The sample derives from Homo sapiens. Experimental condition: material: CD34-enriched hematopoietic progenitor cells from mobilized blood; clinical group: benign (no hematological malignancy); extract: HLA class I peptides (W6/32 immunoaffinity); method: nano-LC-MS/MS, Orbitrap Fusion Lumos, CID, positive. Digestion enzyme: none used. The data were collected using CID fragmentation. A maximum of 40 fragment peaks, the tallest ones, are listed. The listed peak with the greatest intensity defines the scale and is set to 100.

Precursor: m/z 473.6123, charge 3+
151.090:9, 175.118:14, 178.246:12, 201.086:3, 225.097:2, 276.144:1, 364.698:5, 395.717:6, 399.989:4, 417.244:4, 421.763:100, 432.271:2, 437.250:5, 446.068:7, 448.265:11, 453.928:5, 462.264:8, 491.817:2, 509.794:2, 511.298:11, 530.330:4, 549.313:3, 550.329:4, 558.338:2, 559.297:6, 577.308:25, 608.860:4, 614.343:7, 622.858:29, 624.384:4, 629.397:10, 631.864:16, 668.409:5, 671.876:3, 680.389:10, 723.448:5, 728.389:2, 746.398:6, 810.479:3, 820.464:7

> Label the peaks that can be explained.
m/z 175.12: y1 +R
m/z 417.24: y3 +LE
m/z 530.33: y4 +I
m/z 629.40: y5 +V
m/z 421.76: y7^2 +GR
m/z 550.33: y9^2 +KE
m/z 631.86: y10^2 +Y
m/z 448.27: b3 +RYK
m/z 577.31: b4 +E
m/z 395.72: b6^2 +GR
m/z 558.34: b9^2 +VIL
m/z 622.86: b10^2 +E
m/z 559.30: b4-18
m/z 614.34: b10-17^2
m/z 549.31: a4

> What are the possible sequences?
RYKEGRVILER - 0.99